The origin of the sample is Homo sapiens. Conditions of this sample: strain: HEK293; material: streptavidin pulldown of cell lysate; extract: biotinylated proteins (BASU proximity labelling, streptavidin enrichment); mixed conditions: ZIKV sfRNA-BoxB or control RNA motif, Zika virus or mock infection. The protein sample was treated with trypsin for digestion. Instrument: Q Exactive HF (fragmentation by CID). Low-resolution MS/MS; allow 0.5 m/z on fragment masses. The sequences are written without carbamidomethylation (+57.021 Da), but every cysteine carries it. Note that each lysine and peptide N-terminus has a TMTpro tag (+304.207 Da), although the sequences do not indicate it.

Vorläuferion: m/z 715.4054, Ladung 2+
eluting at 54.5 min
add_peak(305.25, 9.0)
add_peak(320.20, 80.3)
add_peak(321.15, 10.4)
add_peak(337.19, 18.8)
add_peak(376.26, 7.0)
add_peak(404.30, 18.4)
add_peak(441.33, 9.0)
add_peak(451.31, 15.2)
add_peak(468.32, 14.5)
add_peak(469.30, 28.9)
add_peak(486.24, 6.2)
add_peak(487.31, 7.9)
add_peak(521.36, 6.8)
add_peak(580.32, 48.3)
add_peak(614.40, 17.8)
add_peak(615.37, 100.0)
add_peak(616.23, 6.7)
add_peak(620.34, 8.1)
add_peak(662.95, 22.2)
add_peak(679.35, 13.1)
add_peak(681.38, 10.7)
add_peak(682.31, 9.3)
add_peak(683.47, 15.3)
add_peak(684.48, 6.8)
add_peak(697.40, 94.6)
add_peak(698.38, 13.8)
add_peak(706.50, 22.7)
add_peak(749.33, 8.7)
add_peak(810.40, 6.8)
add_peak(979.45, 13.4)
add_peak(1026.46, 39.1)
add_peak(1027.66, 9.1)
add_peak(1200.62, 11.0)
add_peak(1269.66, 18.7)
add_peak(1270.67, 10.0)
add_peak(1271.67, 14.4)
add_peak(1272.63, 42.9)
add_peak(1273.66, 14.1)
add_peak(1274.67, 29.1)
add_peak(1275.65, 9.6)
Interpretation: VSEETEK (98%)
Modifications: only the fixed ones
Molecular formula: C49[13C]14H106N10[15N]4O22
Precursor error: +0.4 ppm
Bond coverage: 5 of 6
Source protein: Unconventional myosin-IXb (MYO9B, Q13459)
Position in protein: 1230-1236
Fragment ions:
- a(1), 376.26
- b(1), 404.30
- y(1), 451.31
- y(2), 580.32
- b(3), 620.34
- y(3), 681.38
- p-18^2, 706.50
- b(4), 749.33
- y(4), 810.40
- b(6), 979.45
- y(6), 1026.46